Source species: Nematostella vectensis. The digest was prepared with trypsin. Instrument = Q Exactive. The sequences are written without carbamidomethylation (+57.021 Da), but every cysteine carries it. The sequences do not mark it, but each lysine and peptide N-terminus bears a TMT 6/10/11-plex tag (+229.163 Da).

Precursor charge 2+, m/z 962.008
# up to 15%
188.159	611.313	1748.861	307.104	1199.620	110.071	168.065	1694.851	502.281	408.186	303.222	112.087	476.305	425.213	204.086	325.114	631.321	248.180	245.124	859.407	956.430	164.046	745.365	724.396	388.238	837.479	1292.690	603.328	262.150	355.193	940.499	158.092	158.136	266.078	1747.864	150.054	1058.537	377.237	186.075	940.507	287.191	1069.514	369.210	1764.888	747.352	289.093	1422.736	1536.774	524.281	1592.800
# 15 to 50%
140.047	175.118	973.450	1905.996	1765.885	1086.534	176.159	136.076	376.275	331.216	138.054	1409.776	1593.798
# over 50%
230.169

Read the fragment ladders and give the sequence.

The precursor sits at m/z 962.008 with charge 2+, so the neutral mass is 1922.001 Da.

The y-ion series, read from the C-terminus, with a start of 19.018 (water plus a proton):
y1 175.118: +156.100 = R
y2 262.150: +87.032 = S
y3 425.213: +163.063 = Y
y4 524.281: +99.068 = V
y5 611.313: +87.032 = S
y6 724.396: +113.083 = L/I
y7 837.479: +113.083 = L/I
y? 1292.690: +455.211 = a gap (residues unknown)
y? 1592.800: +300.110 = possibly H + Y, or N + W (order not shown)
Step from the final y ion to the whole peptide (MH+): 330.21 = T with the terminal +229.16

b ions, from the N-terminus, starting at a proton (1.007):
b1 331.216: +330.209 = T with the terminal +229.16
b2 388.238: +57.022 = G
b3 502.281: +114.043 = N
b4 631.321: +129.040 = E
b5 745.365: +114.044 = N
b6 859.407: +114.042 = N
b7 973.450: +114.043 = N
b8 1086.534: +113.084 = L/I
b9 1199.620: +113.086 = L/I

We match the spectrum to TGNENNNLLLSVYSR, calculated mass 1922.006 Da. The ladders do not distinguish L from I.

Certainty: near certain
Peaks accounted for: 112.087 -> immonium R-NH3; 136.076 -> immonium Y; 158.092 -> y1-NH3; 175.118 -> y1; 230.169 -> whole tag; 245.124 -> y2-NH3; 262.150 -> y2; 303.222 -> a1; 331.216 -> b1; 388.238 -> b2; 408.186 -> y3-NH3; 425.213 -> y3; 502.281 -> b3; 524.281 -> y4; 603.328 -> a4; 611.313 -> y5; 631.321 -> b4; 724.396 -> y6; 745.365 -> b5; 837.479 -> y7; 859.407 -> b6; 956.430 -> b7-NH3; 973.450 -> b7; 1058.537 -> a8; 1069.514 -> b8-NH3; 1086.534 -> b8; 1199.620 -> b9; 1292.690 -> y11; 1592.800 -> y14